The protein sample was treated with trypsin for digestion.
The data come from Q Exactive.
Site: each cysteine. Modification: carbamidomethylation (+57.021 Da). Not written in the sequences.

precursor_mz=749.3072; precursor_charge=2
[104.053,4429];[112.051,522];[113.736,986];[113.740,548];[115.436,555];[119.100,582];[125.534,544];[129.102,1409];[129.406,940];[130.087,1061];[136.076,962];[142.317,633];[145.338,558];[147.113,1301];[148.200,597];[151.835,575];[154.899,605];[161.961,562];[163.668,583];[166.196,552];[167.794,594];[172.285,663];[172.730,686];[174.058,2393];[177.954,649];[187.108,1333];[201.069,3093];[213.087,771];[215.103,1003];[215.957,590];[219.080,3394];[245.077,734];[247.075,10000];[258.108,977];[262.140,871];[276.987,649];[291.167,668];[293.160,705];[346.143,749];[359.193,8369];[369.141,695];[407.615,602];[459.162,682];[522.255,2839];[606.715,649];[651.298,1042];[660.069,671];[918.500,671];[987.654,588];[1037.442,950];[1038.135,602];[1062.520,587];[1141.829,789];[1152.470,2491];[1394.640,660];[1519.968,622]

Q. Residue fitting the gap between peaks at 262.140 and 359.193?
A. The match is proline (P): gap 97.053, residue mass 97.053.

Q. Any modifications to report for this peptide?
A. No, none.

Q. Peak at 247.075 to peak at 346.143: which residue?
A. The interval measures 99.068 and matches valine (V), residue mass 99.068.

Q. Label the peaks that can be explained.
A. 147.113 is y(1)+ +K, 262.140 is y(2)+ +D, 359.193 is y(3)+ +P, 522.255 is y(4)+ +Y, 651.298 is y(5)+ +E, 1037.442 is y(8)+ +EEQ, 1152.470 is y(9)+ +D, 247.075 is b(2)+ +MD, 346.143 is b(3)+ +V, 129.102 is y(1)-H2O+, 130.087 is y(1)-NH3+, 219.080 is a(2)+, 187.108 is int(DV-CO), 213.087 is int(PD), 215.103 is int(DV), 245.077 is int(DE), 258.108 is int(EQ), 104.053 is imm M, 136.076 is imm Y

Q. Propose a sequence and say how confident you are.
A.
  MDVDEEQEYPDK | firm, 99%

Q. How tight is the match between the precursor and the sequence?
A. Calculated m/z 749.3061 implies an error of +1.4 ppm.

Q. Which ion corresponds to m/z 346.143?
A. It is b(3)+ at m/z 346.143: the first 3 residues (MDV), charge 1+.

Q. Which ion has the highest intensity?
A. The signal at m/z 247.075 corresponds to b(2)+, namely the first 2 residues (MD), charge 1+.

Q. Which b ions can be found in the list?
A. b2 and b3.